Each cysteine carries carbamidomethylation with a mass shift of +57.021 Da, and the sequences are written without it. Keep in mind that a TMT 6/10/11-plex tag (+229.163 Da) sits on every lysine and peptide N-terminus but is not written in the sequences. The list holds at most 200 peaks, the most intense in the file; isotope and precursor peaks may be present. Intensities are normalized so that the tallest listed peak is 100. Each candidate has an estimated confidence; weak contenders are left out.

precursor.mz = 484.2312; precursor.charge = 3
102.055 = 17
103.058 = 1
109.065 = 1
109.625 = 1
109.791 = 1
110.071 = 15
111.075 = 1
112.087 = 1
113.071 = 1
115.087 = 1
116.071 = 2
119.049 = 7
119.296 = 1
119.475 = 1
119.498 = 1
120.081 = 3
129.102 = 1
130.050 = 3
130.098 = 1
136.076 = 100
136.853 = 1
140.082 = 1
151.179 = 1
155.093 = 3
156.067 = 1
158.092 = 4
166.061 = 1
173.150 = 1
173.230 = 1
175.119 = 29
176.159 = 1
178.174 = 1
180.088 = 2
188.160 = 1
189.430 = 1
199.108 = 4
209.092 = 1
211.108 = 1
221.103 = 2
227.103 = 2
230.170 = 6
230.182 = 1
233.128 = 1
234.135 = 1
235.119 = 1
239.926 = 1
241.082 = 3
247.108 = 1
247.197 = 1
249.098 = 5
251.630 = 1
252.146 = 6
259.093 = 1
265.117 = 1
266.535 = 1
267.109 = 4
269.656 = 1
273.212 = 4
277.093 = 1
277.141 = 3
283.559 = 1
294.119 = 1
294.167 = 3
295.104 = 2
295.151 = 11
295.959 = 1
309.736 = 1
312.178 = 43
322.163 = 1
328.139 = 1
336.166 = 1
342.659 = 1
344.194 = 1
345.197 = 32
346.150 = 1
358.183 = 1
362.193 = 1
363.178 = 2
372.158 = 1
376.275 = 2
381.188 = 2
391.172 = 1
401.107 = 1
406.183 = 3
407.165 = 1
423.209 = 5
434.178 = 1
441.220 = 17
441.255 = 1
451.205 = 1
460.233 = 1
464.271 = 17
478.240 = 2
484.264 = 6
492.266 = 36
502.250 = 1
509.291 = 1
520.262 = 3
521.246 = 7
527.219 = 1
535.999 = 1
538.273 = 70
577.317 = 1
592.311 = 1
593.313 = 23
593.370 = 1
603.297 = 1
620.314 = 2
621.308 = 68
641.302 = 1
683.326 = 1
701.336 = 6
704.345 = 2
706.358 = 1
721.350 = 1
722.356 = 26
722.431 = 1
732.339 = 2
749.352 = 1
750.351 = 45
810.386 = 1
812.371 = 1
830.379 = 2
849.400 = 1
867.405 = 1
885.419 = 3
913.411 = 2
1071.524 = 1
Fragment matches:
mz,ion
136.076,imm. Y
538.273,y4
621.308,b3
750.351,b4
312.178,y2
492.266,b2
345.197,b1
175.119,y1
722.356,a4
593.313,a3
464.271,a2
102.055,imm. E
441.220,y3
110.071,imm. H
295.151,y2-17
521.246,y4-17
701.336,y5
230.170,whole tag
249.098,internal EH-18
423.209,y3-18
199.108,internal PE-28
158.092,y1-17
267.109,internal EH
294.167,y2-18
120.081,imm. F
885.419,a5
520.262,y4-18
241.082,internal EE-18
913.411,b5
732.339,b4-18
830.379,y6
227.103,internal PE
603.297,b3-18
112.087,imm. R-17
812.371,y6-18
683.326,y5-18
209.092,internal PE-18
342.659,y5-17(2+)
259.093,internal EE
111.075,imm. H iso1
103.058,imm. E iso1
Peptide call: DFEEYPEHR (confidence 0.99)
Modifications: only the fixed ones
Elemental formula: C62[13C]4H92N15[15N]O21
Monoisotopic mass: 1449.6727 Da
Matched intensity: 87%
Cleavages seen: 8 of 8
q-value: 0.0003
Protein match: Exportin-1 (XPO1, O14980)
Taxon: Homo sapiens

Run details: Sampled organism(s): Homo sapiens. Sample conditions: material: secretome (cell culture supernatant). Digestion was done with trypsin. The instrument was Q Exactive.